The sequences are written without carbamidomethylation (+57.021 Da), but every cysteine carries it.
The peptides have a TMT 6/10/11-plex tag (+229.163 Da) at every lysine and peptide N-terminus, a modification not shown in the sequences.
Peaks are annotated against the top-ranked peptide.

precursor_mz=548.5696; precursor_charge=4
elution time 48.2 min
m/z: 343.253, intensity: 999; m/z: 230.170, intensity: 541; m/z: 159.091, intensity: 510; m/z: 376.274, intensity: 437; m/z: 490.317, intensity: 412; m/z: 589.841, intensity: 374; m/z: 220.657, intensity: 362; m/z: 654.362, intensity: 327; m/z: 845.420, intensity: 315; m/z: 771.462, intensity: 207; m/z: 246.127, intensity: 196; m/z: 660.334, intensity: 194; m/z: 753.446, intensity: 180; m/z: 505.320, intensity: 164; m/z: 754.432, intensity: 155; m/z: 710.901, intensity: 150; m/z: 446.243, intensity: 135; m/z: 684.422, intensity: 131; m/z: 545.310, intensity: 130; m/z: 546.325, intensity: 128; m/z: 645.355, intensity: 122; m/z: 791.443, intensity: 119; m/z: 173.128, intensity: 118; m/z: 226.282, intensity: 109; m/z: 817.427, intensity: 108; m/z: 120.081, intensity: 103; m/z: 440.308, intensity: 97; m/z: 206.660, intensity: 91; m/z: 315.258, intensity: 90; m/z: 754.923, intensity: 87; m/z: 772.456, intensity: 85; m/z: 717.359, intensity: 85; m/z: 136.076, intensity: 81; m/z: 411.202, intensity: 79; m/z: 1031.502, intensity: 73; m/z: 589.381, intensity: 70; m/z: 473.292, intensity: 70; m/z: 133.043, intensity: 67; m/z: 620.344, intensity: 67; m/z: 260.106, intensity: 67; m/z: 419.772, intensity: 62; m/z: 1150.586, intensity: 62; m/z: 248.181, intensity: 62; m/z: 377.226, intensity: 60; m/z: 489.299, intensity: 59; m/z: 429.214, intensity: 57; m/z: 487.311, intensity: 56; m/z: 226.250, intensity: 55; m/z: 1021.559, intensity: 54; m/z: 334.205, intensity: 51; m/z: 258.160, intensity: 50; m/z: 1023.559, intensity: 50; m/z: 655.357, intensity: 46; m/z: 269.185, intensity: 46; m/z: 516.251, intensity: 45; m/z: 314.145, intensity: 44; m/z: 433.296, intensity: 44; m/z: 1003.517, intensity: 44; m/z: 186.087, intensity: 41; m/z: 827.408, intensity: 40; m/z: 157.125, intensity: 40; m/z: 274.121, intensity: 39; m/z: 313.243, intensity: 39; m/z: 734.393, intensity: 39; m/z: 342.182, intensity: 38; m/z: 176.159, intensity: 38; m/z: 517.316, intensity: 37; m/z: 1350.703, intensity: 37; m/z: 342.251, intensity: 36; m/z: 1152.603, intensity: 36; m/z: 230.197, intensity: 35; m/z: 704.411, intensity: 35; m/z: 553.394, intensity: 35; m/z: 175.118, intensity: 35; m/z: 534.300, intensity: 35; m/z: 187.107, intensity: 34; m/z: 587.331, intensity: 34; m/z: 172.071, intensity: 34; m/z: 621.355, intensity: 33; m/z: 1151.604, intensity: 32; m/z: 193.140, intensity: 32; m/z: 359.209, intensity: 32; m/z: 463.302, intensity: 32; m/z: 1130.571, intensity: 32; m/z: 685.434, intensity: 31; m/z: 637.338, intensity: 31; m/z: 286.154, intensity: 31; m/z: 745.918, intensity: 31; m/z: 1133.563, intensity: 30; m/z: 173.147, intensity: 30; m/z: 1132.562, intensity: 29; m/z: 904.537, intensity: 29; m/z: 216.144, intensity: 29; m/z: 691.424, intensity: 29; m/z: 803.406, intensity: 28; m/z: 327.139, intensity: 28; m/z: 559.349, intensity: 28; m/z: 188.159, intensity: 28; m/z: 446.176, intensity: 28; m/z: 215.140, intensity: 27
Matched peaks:
mz,ion
376.274,y1
505.320,y2
620.344,y3
489.299,y4++
546.325,y5++
589.841,y6++
654.362,y7++
710.901,y8++
754.432,y9++
343.253,b1
440.308,b2
684.422,b4
771.462,b5
487.311,y2-H2O
645.355,y7-H2O++
745.918,y9-NH3++
753.446,b5-H2O
315.258,a1
342.182,int(PPF)
429.214,int(PPFS)
587.331,int(NKD)
120.081,Imm-F
230.170,tag ion
Candidate peptides: {"IPPFSLESNKDEK": "confident, 99%"}
PTMs: only the fixed ones
Elemental formula: C91[13C]12H166N19[15N]3O29
Calculated monoisotopic mass: 2190.2505 Da
Precursor error: -0.5 ppm
Bond coverage: 11 of 12
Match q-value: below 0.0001
Order not fixed by the main ion series: P3-F4

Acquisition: In terms of species, the sample is from Homo sapiens. Digest: trypsin. Precursors were fragmented using HCD; instrument: Orbitrap Fusion.